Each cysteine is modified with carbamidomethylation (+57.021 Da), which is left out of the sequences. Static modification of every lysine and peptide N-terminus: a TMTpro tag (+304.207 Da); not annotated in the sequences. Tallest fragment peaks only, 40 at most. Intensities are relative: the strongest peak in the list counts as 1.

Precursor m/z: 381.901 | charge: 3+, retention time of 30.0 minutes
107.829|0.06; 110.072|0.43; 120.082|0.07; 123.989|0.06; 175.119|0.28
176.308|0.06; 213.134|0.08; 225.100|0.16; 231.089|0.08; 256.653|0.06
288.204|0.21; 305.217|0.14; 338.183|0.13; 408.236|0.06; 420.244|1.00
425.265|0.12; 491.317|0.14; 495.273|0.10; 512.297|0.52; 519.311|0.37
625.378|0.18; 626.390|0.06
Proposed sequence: DVLSHLR
Certainty: 99%
Lower-ranked matches: -
Molecular formula: C44[13C]7H87N13[15N]2O14 | Calculated mass: 1142.6732 Da | Bond coverage: 6 of 6 | Protein match: RUN and FYVE domain-containing protein 2 (Rufy2, Q8R4C2) | Location: 468-474 | Protein's organism: Mus musculus | Observed mass: 1142.681 Da
Peak identities:
107.829|0.06 = unknown; 110.072|0.43 = immonium H; 120.082|0.07 = unknown; 123.989|0.06 = unknown; 175.119|0.28 = y1
176.308|0.06 = unknown; 213.134|0.08 = y3^2+; 225.100|0.16 = internal SH; 231.089|0.08 = unknown; 256.653|0.06 = y4^2+
288.204|0.21 = y2; 305.217|0.14 = whole tag; 338.183|0.13 = internal LSH; 408.236|0.06 = y3-NH3; 420.244|1.00 = b1
425.265|0.12 = y3; 491.317|0.14 = a2; 495.273|0.10 = y4-NH3; 512.297|0.52 = y4; 519.311|0.37 = b2
625.378|0.18 = y5; 626.390|0.06 = unknown

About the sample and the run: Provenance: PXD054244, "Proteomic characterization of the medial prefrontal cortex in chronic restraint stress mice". This one is from Mus musculus. Conditions of this sample: material: medial prefrontal cortex. Enzyme: trypsin. Measured on Orbitrap Fusion Lumos.